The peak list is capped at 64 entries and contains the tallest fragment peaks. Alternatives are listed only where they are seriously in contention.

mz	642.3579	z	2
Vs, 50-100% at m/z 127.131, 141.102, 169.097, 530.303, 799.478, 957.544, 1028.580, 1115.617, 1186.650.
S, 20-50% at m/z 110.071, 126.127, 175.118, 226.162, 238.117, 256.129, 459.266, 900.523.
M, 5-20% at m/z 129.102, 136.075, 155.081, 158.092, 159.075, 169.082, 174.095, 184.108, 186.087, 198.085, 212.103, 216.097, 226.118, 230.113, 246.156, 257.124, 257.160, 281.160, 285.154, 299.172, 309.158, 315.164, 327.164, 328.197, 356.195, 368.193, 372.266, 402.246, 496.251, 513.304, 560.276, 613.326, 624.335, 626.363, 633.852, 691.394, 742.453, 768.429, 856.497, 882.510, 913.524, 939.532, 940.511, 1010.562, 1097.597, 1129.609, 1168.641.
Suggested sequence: PASAGTGVIAGGAVR
Estimated confidence: 99%
PTMs: none
Formula: C54H94N18O18
Theoretical neutral mass: 1282.6993 Da
Precursor error: +1.5 ppm
Matched intensity: 73%
Backbone bonds with an ion: 11 of 14
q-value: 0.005
From protein: Small ribosomal subunit protein uS5 (rpsE, A0AA45R233)
Order not shown by the fragments: V8-I9, G12-V14
Annotated peaks: 175.118 y1; 402.246 y4; 459.266 y5; 530.303 y6; 742.453 y8; 799.478 y9; 900.523 y10; 957.544 y11; 1028.580 y12; 1115.617 y13; 1186.650 y14; 169.097 b2; 256.129 b3; 327.164 b4; 158.092 y1-17; 257.160 y2-17; 328.197 y3-17; 626.363 y7-17; 882.510 y10-18; 939.532 y11-18; 940.511 y11-17; 1010.562 y12-18; 1097.597 y13-18; 1168.641 y14-18; 238.117 b3-18; 309.158 b4-18; 141.102 a2; 299.172 a4; 159.075 internal AS; 186.087 internal AGG; 198.085 internal SAG-18; 212.103 internal ASA-18; 216.097 internal SAG; 230.113 internal ASA; 257.124 internal AGGA; 285.154 internal GGAV; 315.164 internal GTGV

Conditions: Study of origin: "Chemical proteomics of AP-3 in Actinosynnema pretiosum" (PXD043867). organism=Actinosynnema pretiosum. Sample conditions: strain: ATCC 31280; material: mycelium cell lysate; genotype: wild type; extract: photoaffinity probe pull-down, streptavidin enrichment; tmt mix: dead-YNE control probe (126) and QG-YNE AP-3 probe (127). Protease for the digest: trypsin. Spectra from Orbitrap Fusion Lumos, fragmentation method HCD.